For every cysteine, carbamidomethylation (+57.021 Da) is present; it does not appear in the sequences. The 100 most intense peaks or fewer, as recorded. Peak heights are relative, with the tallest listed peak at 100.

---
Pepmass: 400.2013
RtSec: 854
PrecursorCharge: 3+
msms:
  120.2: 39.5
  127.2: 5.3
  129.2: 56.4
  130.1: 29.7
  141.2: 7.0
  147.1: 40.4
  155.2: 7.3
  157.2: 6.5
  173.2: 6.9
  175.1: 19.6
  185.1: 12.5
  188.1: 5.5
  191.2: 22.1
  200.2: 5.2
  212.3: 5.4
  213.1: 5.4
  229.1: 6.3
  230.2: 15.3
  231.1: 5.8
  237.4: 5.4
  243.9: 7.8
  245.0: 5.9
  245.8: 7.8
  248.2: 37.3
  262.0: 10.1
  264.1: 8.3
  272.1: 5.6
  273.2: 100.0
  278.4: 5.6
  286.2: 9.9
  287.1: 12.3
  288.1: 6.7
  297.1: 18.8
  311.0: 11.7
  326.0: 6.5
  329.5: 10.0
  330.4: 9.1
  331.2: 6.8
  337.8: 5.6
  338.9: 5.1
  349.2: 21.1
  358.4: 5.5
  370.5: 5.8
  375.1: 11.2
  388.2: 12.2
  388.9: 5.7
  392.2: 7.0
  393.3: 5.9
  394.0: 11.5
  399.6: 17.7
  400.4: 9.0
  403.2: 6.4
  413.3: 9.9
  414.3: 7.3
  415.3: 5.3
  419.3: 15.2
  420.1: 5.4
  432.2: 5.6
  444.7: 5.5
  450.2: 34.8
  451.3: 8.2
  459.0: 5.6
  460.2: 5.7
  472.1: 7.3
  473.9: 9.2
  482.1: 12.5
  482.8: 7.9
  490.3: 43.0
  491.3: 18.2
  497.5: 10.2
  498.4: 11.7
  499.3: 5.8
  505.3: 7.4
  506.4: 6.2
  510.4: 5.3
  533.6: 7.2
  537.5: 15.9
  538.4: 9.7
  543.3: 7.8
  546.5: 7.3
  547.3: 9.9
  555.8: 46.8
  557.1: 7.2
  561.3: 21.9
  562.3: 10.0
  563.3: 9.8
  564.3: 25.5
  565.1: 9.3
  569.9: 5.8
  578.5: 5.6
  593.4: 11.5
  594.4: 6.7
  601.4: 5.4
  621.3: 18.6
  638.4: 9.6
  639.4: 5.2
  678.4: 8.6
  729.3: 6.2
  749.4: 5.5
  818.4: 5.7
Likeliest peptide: AFRDMQTTTK
Confidence: near certain, 99%
PTMs: none | Precursor error: +0.7 ppm | Explained intensity: 36% | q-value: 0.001 | Source protein: Peptidase S41 (BK022_26465, A0A1S1NZK6) | Order taken from the database: F2-D4
Peaks accounted for:
  147.1 y1 +K
  248.2 y2 +T
  349.2 y3 +T
  175.1 y3²⁺
  450.2 y4 +T
  564.3 y9²⁺
  490.3 b4
  621.3 b5 +M
  749.4 b6 +Q
  129.2 y1-H2O
  230.2 y2-H2O
  331.2 y3-H2O
  561.3 y5-NH3
  191.2 a2
  375.1 b3 or b6²⁺
  120.2 immonium F
  451.3 y4 M+1
  491.3 b4 M+1
  562.3 y5-NH3 M+1

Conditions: Sample: Methylorubrum extorquens PA1. Conditions of this sample: strain: PA1; material: bacterial cells. Proteolytic enzyme: trypsin. Data were collected with HCD fragmentation on Orbitrap Fusion. MS2 resolution: low (0.5 m/z tolerance).